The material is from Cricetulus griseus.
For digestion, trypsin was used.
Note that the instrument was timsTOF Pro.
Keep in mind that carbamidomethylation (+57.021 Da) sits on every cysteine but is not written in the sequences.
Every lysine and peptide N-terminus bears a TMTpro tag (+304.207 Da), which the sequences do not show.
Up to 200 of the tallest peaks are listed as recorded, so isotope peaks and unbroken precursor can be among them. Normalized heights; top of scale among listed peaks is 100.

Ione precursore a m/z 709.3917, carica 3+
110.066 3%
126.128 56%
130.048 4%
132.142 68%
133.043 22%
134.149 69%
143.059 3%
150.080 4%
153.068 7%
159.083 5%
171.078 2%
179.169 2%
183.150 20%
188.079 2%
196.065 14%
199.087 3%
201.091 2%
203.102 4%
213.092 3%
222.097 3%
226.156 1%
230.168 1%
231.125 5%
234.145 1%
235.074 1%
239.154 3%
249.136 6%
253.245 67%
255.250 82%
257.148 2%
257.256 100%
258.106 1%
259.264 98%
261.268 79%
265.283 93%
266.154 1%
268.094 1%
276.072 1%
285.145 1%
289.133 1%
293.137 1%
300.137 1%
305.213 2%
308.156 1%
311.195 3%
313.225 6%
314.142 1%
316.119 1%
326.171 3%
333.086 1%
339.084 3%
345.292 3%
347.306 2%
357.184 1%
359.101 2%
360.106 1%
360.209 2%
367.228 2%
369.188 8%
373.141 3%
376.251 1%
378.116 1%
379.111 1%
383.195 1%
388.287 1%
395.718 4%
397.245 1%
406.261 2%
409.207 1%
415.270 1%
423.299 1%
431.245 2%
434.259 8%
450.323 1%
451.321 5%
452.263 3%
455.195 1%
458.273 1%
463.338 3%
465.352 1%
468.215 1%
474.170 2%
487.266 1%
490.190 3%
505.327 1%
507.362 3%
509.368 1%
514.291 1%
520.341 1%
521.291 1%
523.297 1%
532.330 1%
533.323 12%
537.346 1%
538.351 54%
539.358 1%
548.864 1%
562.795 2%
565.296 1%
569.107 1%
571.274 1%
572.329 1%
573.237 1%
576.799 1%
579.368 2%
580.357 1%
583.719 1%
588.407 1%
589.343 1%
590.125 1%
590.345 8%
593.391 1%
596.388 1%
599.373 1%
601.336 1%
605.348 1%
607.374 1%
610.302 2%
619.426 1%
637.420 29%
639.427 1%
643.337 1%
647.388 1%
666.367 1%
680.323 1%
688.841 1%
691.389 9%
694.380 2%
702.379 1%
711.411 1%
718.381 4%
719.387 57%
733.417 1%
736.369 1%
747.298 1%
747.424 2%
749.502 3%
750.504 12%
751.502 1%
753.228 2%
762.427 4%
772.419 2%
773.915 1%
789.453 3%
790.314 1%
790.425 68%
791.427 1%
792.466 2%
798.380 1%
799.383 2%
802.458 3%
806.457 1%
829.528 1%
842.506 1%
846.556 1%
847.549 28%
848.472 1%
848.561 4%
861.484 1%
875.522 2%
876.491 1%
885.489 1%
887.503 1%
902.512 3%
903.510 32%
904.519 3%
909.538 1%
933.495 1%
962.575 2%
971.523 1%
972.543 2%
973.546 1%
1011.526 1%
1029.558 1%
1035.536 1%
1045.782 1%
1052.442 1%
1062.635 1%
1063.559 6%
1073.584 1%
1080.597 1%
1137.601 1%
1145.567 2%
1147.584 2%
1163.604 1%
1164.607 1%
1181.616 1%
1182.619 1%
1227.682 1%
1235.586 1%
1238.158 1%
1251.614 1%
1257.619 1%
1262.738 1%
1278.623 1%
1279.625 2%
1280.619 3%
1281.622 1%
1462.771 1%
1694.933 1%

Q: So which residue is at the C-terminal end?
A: Lysine (K)

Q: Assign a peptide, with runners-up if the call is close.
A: EVGEALCTDPLVSK
Conf.: very high

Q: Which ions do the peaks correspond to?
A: 126.128 reporter ion | 132.142 reporter ion | 133.043 imm(C(cam)) | 134.149 reporter ion | 258.106 internal GEA | 305.213 tag ion | 326.171 internal DPL | 397.245 internal PLVS | 406.261 a1 | 415.270 y5-H2O++ | 434.259 b1 | 451.321 y1 | 505.327 a2 | 520.341 y2-H2O | 533.323 b2 | 538.351 y2 | 539.358 y2 M+1 | 572.329 b3-H2O | 590.345 b3 | 637.420 y3 | 691.389 a4 | 719.387 b4 | 750.504 y4 | 751.502 y4 M+1 | 762.427 a5 | 772.419 b5-H2O | 790.425 b5 | 791.427 b5 M+1 | 847.549 y5 | 885.489 b6-H2O | 903.510 b6 | 904.519 b6 M+1 | 962.575 y6 | 1251.614 a9 | 1279.625 b9

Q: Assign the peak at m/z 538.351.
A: At m/z 538.351 the ion is y2, which denotes the last 2 residues (SK), charge 1+.

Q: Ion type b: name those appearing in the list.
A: b1, b2, b3, b4, b5, b6 and b9.

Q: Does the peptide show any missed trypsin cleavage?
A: No missed cleavages.

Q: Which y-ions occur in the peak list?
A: y1, y2, y3, y4, y5 and y6.